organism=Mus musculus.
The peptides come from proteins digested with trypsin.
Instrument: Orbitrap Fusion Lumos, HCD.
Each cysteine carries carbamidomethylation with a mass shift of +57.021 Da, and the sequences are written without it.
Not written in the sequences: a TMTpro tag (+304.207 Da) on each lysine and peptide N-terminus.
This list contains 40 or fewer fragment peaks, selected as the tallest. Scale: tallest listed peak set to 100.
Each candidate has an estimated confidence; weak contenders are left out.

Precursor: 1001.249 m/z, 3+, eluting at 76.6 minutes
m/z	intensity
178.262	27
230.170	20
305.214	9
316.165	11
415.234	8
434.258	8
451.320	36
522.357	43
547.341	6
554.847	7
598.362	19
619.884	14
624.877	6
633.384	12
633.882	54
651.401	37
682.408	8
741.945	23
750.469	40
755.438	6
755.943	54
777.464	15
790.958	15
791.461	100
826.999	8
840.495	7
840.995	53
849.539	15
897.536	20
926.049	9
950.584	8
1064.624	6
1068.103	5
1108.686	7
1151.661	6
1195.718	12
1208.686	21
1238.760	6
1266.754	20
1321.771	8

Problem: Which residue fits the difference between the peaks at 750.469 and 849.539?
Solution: A gap of 99.070 fits valine (V), residue mass 99.068.

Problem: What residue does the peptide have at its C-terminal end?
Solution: Residue: lysine (K).

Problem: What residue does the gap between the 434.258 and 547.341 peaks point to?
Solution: The difference is 113.083, which corresponds to leucine or isoleucine (L/I), residue mass 113.084.

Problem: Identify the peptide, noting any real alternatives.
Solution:
  ELKESAPFAVIGSNTVVEAK: confident

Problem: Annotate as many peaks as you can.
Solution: 305.214 whole tag, 316.165 internal APF, 415.234 internal PFAV, 434.258 b1, 451.320 y1, 522.357 y2, 547.341 b2, 554.847 b4++, 598.362 b5++, 624.877 b6-H2O++, 633.384 y3-H2O, 633.882 b6++, 651.401 y3, 682.408 b7++, 750.469 y4, 755.943 b8++, 791.461 b9++, 840.995 b10++, 849.539 y5, 897.536 b11++, 926.049 b12++, 950.584 y6, 1064.624 y7, 1068.103 b15-H2O++, 1108.686 b4, 1151.661 y8, 1195.718 b5, 1208.686 y9, 1238.760 a6, 1266.754 b6, 1321.771 y10

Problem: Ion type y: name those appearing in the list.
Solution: y1, y2, y3, y4, y5, y6, y7, y8, y9 and y10.